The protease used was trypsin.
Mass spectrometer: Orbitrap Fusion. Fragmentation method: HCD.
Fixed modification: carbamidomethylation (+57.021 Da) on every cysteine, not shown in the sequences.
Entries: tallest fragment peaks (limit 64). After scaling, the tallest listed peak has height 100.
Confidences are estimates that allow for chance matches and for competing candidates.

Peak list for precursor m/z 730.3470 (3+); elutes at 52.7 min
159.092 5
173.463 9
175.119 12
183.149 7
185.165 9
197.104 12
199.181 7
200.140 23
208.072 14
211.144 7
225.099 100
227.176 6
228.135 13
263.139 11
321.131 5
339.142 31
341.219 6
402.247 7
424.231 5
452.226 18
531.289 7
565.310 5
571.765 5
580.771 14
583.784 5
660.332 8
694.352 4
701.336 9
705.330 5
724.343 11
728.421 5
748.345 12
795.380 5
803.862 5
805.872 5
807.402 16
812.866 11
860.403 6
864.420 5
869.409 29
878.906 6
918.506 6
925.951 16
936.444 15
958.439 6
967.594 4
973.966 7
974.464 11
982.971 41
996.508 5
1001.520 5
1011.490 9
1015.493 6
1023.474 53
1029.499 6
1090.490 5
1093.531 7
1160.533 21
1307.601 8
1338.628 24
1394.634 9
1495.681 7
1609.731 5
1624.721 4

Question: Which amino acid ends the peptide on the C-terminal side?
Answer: R (arginine).

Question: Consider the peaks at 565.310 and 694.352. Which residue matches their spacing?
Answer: The spacing of 129.042 matches glutamate (E), whose residue mass is 129.043.

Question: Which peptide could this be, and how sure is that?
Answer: {"SHNILETSFHSEFEEINR": "99%"}

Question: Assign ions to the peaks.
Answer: y1 175.119, a2 197.104, internal-IL-CO 199.181, internal-NI-CO 200.140, b2 225.099, internal-IL 227.176, internal-NI 228.135, b3-H2O 321.131, b3 339.142, internal-NIL 341.219, y3 402.247, a4 424.231, b4 452.226, y4 531.289, b5 565.310, y9-H2O++ 571.765, y9++ 580.771, b10++ 583.784, y5 660.332, b6 694.352, y17+++ 701.336, p-H2O+++ 724.343, y12++ 748.345, y13-H2O++ 803.862, y6 807.402, y13++ 812.866, y14-H2O++ 860.403, b8-H2O 864.420, y14++ 869.409, y15++ 925.951, y7 936.444, y16-H2O++ 973.966, y16-NH3++ 974.464, y16++ 982.971, b9-H2O 1011.490, y8 1023.474, b9 1029.499, y9 1160.533, y10 1307.601, y11 1394.634, y12 1495.681, y13 1624.721